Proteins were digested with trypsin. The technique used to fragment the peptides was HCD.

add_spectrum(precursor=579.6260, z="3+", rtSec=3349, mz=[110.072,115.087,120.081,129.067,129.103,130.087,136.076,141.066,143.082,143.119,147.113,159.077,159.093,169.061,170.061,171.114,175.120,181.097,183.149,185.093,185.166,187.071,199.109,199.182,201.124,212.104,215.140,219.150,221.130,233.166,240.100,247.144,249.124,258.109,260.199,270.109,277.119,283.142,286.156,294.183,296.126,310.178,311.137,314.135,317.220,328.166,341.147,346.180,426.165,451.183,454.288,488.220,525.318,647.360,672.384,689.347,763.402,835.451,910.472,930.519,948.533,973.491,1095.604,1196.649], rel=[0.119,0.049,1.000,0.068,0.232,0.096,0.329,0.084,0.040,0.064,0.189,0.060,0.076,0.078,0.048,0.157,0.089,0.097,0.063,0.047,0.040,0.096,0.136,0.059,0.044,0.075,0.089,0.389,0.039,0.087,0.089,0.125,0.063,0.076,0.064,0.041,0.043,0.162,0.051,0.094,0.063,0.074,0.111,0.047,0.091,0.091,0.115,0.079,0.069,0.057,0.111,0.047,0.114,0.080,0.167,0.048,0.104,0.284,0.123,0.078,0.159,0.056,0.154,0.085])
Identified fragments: 147.113 = y1, 260.199 = y2, 317.220 = y3, 525.318 = y5, 672.384 = y6, 835.451 = y7, 948.533 = y8, 1095.604 = y9, 1196.649 = y10, 647.360 = y11 2+, 187.071 = b2, 258.109 = b3, 129.103 = y1-H2O, 130.087 = y1-NH3, 169.061 = b2-H2O, 240.100 = b3-H2O, 311.137 = b4-H2O, 426.165 = b5-H2O, 159.077 = a2, 115.087 = int. AA-CO, 129.067 = int. GA, 143.082 = int. AA, 143.119 = int. GL-CO, 171.114 = int. GL, 181.097 = int. PT-H2O, 199.109 = int. PT, 221.130 = int. TF-CO, 249.124 = int. TF, 296.126 = int. DPT-H2O, 314.135 = int. DPT, 328.166 = int. PTF-H2O, 346.180 = int. PTF, 110.072 = immonium H, 120.081 = immonium F, 136.076 = immonium Y
Candidate peptides:
* EGAADPTFLYFAHGLK [confident, 99%]
Molecular formula: C82H117N19O23
Theoretical neutral mass: 1735.8570 Da
Backbone bonds with an ion: 12 of 15
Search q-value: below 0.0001
Stretches of unproven order: E1-G2, A4-D5, A12-H13